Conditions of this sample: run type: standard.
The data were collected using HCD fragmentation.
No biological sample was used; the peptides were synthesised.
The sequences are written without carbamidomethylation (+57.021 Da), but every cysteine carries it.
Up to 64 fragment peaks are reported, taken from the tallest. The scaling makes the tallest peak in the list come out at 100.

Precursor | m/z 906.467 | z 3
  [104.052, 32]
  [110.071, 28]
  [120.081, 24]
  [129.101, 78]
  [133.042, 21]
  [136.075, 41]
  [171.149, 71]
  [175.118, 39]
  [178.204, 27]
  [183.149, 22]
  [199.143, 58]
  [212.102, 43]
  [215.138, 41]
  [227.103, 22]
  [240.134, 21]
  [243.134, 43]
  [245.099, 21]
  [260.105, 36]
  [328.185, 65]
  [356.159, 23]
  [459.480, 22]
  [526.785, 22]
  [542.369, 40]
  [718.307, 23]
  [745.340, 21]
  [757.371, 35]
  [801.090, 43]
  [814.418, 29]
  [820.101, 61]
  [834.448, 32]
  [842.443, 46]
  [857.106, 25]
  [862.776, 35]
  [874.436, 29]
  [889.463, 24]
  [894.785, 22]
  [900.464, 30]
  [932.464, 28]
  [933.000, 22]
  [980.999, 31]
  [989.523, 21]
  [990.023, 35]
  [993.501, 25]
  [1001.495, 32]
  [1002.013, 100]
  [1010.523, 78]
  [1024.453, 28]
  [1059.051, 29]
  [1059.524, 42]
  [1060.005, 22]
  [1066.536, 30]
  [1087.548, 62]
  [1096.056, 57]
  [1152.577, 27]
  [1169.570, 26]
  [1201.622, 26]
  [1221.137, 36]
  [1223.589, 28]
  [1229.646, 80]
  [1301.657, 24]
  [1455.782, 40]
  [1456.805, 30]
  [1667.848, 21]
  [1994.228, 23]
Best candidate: MQGPLGNPENMVQLRPGPRQASSPR
How sure: probable, 90%
Elemental formula: C113H189N39O35S2 | Theoretical neutral mass: 2716.3650 Da | Observed mass: 2716.379 Da | Order taken from the database: G3-L5, G6-N7, P8-R15, P16-S23
Peaks accounted for:
immonium M 104.052
y1 175.118
b2 260.105
y10²⁺ 526.785
y24³⁺ 862.776
y18-NH3²⁺ 1002.013
y18²⁺ 1010.523
y20-NH3²⁺ 1087.548
y20²⁺ 1096.056
b23²⁺ 1223.589